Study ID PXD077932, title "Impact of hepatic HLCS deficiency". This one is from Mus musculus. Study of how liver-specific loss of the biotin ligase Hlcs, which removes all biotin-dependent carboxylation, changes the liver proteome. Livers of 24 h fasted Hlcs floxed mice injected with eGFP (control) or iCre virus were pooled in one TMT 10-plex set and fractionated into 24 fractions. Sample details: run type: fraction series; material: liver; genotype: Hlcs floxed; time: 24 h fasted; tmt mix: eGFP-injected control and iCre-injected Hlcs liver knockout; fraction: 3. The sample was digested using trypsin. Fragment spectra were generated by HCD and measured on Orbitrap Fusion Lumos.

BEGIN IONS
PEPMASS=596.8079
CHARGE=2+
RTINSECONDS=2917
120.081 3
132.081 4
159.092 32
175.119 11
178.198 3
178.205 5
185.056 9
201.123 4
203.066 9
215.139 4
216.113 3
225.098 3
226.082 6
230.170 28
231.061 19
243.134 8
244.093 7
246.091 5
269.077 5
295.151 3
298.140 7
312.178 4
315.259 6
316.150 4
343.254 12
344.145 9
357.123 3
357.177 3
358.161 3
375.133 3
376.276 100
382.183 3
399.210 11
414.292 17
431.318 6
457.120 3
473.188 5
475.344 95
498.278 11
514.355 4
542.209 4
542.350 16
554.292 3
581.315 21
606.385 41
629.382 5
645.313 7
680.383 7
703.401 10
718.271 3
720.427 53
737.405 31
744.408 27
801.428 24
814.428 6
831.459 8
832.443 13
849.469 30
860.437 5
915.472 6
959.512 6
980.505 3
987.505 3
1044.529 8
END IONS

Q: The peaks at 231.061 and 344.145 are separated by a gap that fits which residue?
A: The spacing comes out at 113.084. That corresponds to leucine or isoleucine (L/I), residue mass 113.084.

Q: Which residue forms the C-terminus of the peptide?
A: K = lysine.

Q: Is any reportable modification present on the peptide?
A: The answer is yes: a TMT 6/10/11-plex tag on K8.

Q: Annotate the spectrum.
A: 376.276 -> y1 +K(tmt), 475.344 -> y2 +V, 606.385 -> y3 +M, 720.427 -> y4 +N, 849.469 -> y5 +E, 231.061 -> b2 +DD, 344.145 -> b3 +I, 473.188 -> b4 +E, 718.271 -> b6 +NM, 703.401 -> y4-NH3, 831.459 -> y5-H2O, 832.443 -> y5-NH3, 203.066 -> a2, 316.150 -> a3, 215.139 -> int. IE-CO, 226.082 -> int. EN-H2O, 243.134 -> int. IE, 244.093 -> int. EN, 246.091 -> int. NM, 357.123 -> int. ENM-H2O, 357.177 -> int. IEN, 358.161 -> int. DIE, 375.133 -> int. ENM, 230.170 -> cleaved tag

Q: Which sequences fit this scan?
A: DDIENMVK(tmt)
Conf.: 0.99
Not ruled out: none

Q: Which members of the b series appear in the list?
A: b2, b3, b4 and b6.

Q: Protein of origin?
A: Stress-70 protein, mitochondrial (Hspa9, P38647), residues 556 to 563.